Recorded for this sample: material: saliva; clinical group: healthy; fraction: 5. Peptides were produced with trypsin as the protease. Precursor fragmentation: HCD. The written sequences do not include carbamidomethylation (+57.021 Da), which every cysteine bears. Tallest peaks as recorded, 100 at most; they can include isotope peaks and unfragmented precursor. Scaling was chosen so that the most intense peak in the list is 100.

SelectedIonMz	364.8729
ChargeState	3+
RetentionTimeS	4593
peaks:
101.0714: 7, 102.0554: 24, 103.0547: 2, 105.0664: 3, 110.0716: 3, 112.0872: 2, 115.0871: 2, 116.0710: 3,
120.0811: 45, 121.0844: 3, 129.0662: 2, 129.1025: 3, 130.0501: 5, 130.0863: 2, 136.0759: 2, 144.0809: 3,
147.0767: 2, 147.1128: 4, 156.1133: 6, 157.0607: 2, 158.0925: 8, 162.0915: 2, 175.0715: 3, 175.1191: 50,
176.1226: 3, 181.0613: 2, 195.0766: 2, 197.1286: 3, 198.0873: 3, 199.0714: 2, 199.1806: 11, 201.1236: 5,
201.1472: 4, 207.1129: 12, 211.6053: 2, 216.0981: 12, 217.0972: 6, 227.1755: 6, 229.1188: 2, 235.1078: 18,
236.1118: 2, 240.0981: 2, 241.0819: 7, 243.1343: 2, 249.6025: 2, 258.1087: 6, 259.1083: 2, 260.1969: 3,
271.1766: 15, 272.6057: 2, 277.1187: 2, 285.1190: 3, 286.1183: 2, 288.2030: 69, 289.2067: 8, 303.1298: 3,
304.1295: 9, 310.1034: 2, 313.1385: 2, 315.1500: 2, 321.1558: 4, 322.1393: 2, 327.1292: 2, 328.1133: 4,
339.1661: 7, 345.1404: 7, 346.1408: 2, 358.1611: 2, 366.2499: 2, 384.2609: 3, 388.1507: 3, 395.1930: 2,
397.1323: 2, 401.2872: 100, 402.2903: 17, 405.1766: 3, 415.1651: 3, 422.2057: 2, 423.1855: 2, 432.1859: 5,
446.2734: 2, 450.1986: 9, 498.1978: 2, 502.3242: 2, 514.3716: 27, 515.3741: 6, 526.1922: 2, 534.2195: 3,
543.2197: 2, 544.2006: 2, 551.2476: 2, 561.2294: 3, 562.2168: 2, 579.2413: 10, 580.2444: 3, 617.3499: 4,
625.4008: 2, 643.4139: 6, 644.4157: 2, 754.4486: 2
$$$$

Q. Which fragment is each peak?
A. 175.1191 y1; 288.2030 y2; 401.2872 y3; 201.1472 y3^2+; 514.3716 y4; 643.4139 y5; 235.1078 b2; 322.1393 b3; 450.1986 b4; 579.2413 b5; 158.0925 y1-NH3; 271.1766 y2-NH3; 384.2609 y3-NH3; 625.4008 y5-H2O; 754.4486 y6-NH3; 217.0972 b2-H2O; 304.1295 b3-H2O; 432.1859 b4-H2O; 561.2294 b5-H2O; 562.2168 b5-NH3; 207.1129 a2; 422.2057 a4; 551.2476 a5; 147.0767 SS-CO internal; 157.0607 SS-H2O internal; 175.0715 SS internal; 198.0873 SQ-H2O internal; 199.1806 LI-CO internal; 216.0981 SQ internal; 227.1755 LI internal; 240.0981 QE-H2O internal; 243.1343 EL internal; 258.1087 QE internal; 285.1190 SSQ-H2O internal; 303.1298 SSQ internal; 327.1292 SQE-H2O internal; 345.1404 SQE internal; 101.0714 Q immonium; 102.0554 E immonium; 112.0872 R-NH3 immonium; 120.0811 F immonium; 121.0844 F immonium isotope; 176.1226 y1 isotope; 236.1118 b2 isotope; 289.2067 y2 isotope; 346.1408 SQE internal isotope; 402.2903 y3 isotope; 515.3741 y4 isotope; 580.2444 b5 isotope; 644.4157 y5 isotope

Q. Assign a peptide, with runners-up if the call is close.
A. FSSQELILR (confident)

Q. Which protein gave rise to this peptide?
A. Protein-glutamine gamma-glutamyltransferase E (TGM3, Q08188), residues 25 to 33.

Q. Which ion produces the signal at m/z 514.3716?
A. That peak, m/z 514.3716, is y4: the last 4 residues (LILR), charge 1+.

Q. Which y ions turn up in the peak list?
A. y1, y2, y3, y4 and y5.